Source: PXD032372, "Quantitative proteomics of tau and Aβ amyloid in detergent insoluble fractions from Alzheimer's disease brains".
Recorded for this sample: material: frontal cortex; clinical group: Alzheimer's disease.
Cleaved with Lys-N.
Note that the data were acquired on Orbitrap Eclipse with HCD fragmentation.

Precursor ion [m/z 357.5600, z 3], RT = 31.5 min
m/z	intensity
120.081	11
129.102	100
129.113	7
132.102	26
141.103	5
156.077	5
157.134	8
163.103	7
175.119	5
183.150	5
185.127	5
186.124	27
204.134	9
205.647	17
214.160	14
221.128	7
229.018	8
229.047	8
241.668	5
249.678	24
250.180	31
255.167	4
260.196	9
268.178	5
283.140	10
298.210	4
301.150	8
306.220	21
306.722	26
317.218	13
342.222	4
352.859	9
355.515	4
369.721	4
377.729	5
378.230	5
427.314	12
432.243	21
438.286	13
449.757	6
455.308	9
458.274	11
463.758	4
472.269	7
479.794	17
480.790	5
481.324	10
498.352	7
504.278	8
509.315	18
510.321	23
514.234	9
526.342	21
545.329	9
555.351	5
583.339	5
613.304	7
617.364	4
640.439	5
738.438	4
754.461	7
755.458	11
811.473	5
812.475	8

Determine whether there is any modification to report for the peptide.
Modifications to report: none.

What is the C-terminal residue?
L/I, leucine or isoleucine.

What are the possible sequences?
KRGLALDGKL (near certain, 99%)

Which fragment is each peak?
129.113 immonium R; 132.102 y1+; 163.103 b3-NH3++; 255.167 b5-NH3++; 260.196 y2+; 268.178 b2-NH3+; 298.210 LAL internal; 301.150 DGK internal; 317.218 y3+; 342.222 b3+; 377.729 b7++; 427.314 a4+; 432.243 y4+; 438.286 b4-NH3+; 455.308 b4+; 498.352 a5+; 509.315 b5-NH3+; 526.342 b5+; 545.329 y5+; 754.461 b7+; 811.473 b8+